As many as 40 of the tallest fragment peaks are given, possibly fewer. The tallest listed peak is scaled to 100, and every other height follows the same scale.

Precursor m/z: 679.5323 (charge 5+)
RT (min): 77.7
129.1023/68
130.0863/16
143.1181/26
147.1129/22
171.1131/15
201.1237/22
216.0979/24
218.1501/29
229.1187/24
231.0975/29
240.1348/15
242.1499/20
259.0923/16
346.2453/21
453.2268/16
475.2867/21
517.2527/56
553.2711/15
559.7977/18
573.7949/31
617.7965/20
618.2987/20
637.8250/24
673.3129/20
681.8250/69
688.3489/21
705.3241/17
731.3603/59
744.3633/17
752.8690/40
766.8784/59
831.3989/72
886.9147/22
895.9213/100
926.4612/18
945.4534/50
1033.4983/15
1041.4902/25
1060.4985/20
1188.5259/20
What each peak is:
- 129.10: b2^2
- 130.09: y1-NH3
- 143.12: internal AV-CO
- 147.11: y1
- 171.11: internal AV
- 201.12: y2-NH3
- 216.10: internal SQ
- 218.15: y2
- 229.12: internal DL
- 231.10: internal TE
- 242.15: internal QL
- 259.09: internal EE
- 346.25: y3
- 453.23: b8^2
- 475.29: y4
- 517.25: b9^2
- 553.27: y9^2
- 573.79: b10^2
- 617.80: y10^2
- 618.30: y10^2 isotope
- 637.83: b11^2
- 673.31: y11-NH3^2
- 681.83: y11^2
- 688.35: b12^2
- 705.32: b6
- 731.36: y12^2
- 744.36: b13-NH3^2
- 752.87: b13^2
- 766.88: y13^2
- 831.40: y14^2
- 886.91: y15-H2O^2
- 895.92: y15^2
- 945.45: y16^2
- 1033.50: b9
- 1060.50: y18^2
Possible sequences:
1. KKM[+15.9949]DADLSQLQTEVEEAVQEC[+57.0215]RNAEEKAK: almost certain, 99%
Elemental formula: C138H233N41O54S2 | Calculated monoisotopic mass: 3392.6188 Da | Share of listed intensity explained: 92% | Protein: Myosin-7 (MYH7, P12883) | Position in protein: 1728-1756 | Measured neutral mass: 3392.625 Da

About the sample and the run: The sample was prepared from Homo sapiens. Peptides were generated by digestion with trypsin. Fragmentation by HCD.